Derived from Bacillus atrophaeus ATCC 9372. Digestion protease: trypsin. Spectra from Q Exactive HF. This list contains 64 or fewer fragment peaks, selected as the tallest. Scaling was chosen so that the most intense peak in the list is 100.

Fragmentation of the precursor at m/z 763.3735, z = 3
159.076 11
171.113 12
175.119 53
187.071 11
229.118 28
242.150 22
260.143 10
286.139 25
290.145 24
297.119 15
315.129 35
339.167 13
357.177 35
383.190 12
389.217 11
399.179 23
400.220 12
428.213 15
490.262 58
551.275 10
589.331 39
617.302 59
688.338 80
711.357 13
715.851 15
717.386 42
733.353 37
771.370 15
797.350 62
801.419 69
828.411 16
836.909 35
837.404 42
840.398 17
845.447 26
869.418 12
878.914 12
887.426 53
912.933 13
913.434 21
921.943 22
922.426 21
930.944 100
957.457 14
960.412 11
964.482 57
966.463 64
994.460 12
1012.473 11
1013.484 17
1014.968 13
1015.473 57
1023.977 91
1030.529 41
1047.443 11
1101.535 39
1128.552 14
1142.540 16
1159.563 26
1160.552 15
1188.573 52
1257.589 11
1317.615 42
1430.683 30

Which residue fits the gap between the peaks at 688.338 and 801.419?
It works out to 113.081, which fits leucine or isoleucine (L/I) (residue mass 113.084).

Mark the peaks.
y1+ = 175.119, y2+ = 290.145, y3+ = 389.217, y6+ = 617.302, y7+ = 688.338, y8+ = 801.419, y9+ = 964.482, y10+ = 1101.535, y10++ = 551.275, y11+ = 1188.573, y12+ = 1317.615, y13++ = 715.851, y15++ = 836.909, y16++ = 887.426, y17++ = 930.944, y18++ = 966.463, y19++ = 1023.977, b3+ = 242.150, b4+ = 357.177, b5+ = 428.213, y14-NH3++ = 771.370, y16-NH3++ = 878.914, y17-H2O++ = 921.943, y17-NH3++ = 922.426, y18-H2O++ = 957.457, y19-H2O++ = 1014.968, b4-H2O+ = 339.167, a5+ = 400.220, AS internal = 159.076, GI internal = 171.113, DA internal = 187.071, ID internal = 229.118, GID internal = 286.139, y15++ isotope = 837.404

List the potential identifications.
{"AGIDASTNQLESHYLAGGNVDR": 0.90}
Likely interfering peptide: MKEPTLDEAIEGQQQVTVDR/3 at m/z 763.05, with b2+ = 260.143, y4+ = 490.262, y5+ = 589.331, y6+ = 717.386, y7+ = 845.447, b9+ = 1015.473, y9+ = 1030.529, b10+ = 1128.552, y10+ = 1159.563